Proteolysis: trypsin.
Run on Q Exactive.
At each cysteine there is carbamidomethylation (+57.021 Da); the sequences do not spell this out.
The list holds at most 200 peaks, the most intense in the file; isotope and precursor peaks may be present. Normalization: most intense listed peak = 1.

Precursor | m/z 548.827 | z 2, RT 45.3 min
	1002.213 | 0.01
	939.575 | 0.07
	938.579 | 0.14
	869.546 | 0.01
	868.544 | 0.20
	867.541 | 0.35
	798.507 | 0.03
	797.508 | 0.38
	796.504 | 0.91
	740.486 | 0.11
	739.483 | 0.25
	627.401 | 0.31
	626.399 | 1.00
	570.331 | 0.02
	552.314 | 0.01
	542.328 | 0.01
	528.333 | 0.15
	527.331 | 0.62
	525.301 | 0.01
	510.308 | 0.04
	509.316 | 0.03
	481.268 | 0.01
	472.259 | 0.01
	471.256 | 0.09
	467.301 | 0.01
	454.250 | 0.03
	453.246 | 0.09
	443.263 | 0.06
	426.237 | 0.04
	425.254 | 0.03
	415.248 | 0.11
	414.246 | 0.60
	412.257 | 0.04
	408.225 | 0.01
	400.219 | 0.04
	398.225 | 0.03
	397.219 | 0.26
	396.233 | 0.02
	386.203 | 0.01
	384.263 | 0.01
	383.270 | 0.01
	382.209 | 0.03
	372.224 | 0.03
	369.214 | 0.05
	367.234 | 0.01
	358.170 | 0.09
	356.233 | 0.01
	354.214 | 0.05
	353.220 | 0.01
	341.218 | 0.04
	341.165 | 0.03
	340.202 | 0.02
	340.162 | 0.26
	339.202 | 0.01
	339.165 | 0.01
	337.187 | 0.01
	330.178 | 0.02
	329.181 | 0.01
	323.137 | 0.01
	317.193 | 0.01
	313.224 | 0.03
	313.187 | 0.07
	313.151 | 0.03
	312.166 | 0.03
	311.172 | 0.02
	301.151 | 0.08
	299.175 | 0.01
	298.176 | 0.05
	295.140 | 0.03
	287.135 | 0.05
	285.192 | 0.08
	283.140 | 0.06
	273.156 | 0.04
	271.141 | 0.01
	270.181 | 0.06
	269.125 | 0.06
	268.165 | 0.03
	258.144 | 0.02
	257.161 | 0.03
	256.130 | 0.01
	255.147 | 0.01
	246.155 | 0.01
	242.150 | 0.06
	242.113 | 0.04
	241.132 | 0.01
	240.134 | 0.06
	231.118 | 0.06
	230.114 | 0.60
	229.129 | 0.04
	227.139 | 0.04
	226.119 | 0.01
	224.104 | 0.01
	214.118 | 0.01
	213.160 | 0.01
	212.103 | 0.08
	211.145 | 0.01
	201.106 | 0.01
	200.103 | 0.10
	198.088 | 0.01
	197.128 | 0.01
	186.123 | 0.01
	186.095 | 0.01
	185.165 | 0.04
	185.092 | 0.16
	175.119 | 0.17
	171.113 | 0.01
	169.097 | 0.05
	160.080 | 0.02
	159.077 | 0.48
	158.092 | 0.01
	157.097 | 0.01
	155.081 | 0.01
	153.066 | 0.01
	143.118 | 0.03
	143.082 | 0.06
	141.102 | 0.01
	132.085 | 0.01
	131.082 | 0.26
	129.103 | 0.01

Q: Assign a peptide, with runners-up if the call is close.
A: SAAAGLVIPAAR
Chance of being right: 99%
Alternative assignments: none

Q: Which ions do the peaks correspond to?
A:
y1+	175.119
y2+	246.155
y3+	317.193
y4+	414.246
y5+	527.331
y6+	626.399
y7+	739.483
y8+	796.504
y9+	867.541
y10+	938.579
b2+	159.077
b3+	230.114
b4+	301.151
b5+	358.170
b6+	471.256
b7+	570.331
y1-NH3+	158.092
y2-NH3+	229.129
y4-H2O+	396.233
y4-NH3+	397.219
y5-NH3+	510.308
b3-H2O+	212.103
b4-H2O+	283.140
b5-H2O+	340.162
b6-H2O+	453.246
b7-H2O+	552.314
a2+	131.082
a4+	273.156
a5+	330.178
a6+	443.263
a7+	542.328
int. PA-CO	141.102
int. AA	143.082
int. GL-CO	143.118
int. PA	169.097
int. GL	171.113
int. LV-CO	185.165
int. AAG	200.103
int. IP	211.145
int. LV	213.160
int. AAA	214.118
int. PAA	240.134
int. AGL	242.150
int. GLV	270.181
int. AAAG	271.141
int. AAGL	313.187
int. AGLV	341.218
int. IPAA	353.220
int. GLVI	383.270
a2+ iso1	132.085
b2+ iso1	160.080
int. AAG iso1	201.106
b3+ iso1	231.118
b5-H2O+ iso1	341.165
y4-NH3+ iso1	398.225
y4+ iso1	415.248
b6-H2O+ iso1	454.250
b6+ iso1	472.259
y5+ iso1	528.333
y6+ iso1	627.401
y7+ iso1	740.486
y8+ iso1	797.508
y8+ iso2	798.507
y9+ iso1	868.544
y9+ iso2	869.546
y10+ iso1	939.575

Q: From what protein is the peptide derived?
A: Probable helicase HelY (helY, P9WMR1), residues 631 to 642.

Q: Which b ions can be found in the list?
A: b2, b3, b4, b5, b6 and b7.

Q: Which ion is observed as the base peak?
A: The peak at m/z 626.399 is assigned to y6+, which represents the last 6 residues (VIPAAR), charge 1+.